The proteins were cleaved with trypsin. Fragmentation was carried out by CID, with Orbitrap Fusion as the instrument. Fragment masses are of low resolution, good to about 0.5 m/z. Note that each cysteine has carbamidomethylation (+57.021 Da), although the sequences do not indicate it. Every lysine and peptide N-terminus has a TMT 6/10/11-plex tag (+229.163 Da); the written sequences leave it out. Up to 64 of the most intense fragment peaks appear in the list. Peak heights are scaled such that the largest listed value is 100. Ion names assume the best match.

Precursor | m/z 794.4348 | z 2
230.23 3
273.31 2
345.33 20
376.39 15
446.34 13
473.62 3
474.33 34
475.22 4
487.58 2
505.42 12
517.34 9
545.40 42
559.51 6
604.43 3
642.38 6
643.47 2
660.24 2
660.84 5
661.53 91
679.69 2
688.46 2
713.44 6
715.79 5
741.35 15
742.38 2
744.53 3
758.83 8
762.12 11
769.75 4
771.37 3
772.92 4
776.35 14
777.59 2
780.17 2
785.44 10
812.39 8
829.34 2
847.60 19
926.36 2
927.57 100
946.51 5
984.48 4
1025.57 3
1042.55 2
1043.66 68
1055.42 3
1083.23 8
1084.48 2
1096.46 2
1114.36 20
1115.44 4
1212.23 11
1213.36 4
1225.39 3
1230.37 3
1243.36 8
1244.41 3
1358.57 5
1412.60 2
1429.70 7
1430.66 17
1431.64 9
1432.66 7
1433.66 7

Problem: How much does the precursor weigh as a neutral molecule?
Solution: 1586.855 Da, the result of (m/z minus 1.00728) times 2.

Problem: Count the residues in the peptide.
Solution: Number of residues: 11.

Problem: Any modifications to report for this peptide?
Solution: No, none to report.

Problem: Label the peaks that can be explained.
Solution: 927.57 b7 | 661.53 y4 | 1043.66 y8 | 545.40 b3 | 474.33 b2 | 345.33 b1 | 847.60 y6 | 376.39 y1 | 741.35 b5 | 776.35 y5 | 446.34 a2 | 505.42 y2 | 785.44 prec-H2O²⁺ | 517.34 a3 | 812.39 b6 | 713.44 a5 | 642.38 b4 | 946.51 y7 | 984.48 b8 | 475.22 b2 isotope | 1025.57 y8-H2O | 604.43 y3 | 742.38 b5 isotope

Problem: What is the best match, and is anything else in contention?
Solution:
  DEAPVADGVEK - 99%

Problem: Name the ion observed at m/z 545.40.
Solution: m/z 545.40, ion b3, the first 3 residues (DEA), charge 1+.

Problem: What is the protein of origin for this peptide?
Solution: Neuromodulin (GAP43, P17677), residues 70 to 80.

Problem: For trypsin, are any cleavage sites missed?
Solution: None were missed.

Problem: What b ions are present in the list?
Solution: b1, b2, b3, b4, b5, b6, b7 and b8.